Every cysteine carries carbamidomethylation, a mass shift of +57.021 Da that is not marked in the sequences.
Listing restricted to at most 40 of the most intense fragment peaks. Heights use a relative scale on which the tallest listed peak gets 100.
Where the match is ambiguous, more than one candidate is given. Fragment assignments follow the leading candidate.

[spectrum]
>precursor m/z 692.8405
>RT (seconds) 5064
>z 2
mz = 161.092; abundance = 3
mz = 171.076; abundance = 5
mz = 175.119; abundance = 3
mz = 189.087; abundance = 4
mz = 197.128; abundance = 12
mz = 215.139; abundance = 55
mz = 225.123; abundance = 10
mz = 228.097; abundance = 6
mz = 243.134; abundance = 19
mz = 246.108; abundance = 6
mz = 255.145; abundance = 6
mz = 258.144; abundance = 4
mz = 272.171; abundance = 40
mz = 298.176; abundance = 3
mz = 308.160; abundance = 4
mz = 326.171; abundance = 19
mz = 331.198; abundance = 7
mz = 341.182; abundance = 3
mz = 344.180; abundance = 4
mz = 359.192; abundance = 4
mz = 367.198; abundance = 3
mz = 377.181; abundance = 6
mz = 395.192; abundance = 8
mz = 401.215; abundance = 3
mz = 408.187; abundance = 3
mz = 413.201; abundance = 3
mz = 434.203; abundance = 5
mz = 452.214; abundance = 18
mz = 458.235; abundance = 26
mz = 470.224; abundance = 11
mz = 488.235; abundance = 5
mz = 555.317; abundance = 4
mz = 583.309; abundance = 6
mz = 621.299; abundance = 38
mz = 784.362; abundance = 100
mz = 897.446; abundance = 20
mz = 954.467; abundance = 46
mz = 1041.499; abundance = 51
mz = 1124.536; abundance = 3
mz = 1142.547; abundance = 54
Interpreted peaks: 175.119 y1 +R, 272.171 y2 +P, 401.215 y3 +E, 458.235 y4 +G, 621.299 y5 +Y, 784.362 y6 +Y, 897.446 y7 +I, 954.467 y8 +G, 1041.499 y9 +S, 1142.547 y10 +T, 243.134 b2 +EL, 344.180 b3 +T, 488.235 b5 +SG, 255.145 y2-NH3, 1124.536 y10-H2O, 225.123 b2-H2O, 326.171 b3-H2O, 413.201 b4-H2O, 470.224 b5-H2O, 583.309 b6-H2O, 215.139 a2, 161.092 int TS-CO, 171.076 int TS-H2O, 189.087 int TS, 228.097 int TSG-H2O, 246.108 int TSG, 258.144 int SGI, 359.192 int LTSG
Putative peptide: ELTSGIYYGEPR (0.99)
Modified residues: none
Elemental formula: C62H93N15O21
Monoisotopic mass: 1383.6670 Da
Precursor mass error: -0.4 ppm
Intensity explained: 88%
Cleavages seen: 10 of 11
From protein: 3-isopropylmalate dehydrogenase (leuB, O66607)
Organism: Aquifex aeolicus
Neutral mass: 1383.666 Da
Stretches of unproven order: E1-L2

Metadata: The sample derives from Aquifex aeolicus. Experimental condition: strain: VF5; material: cells; medium: SME mineral medium with thiosulfate under H2/CO2; time: late exponential phase; extract: total protein extract (5% SDS), S-Trap digestion. Protease: trypsin. Recorded with HCD fragmentation (instrument: Q Exactive).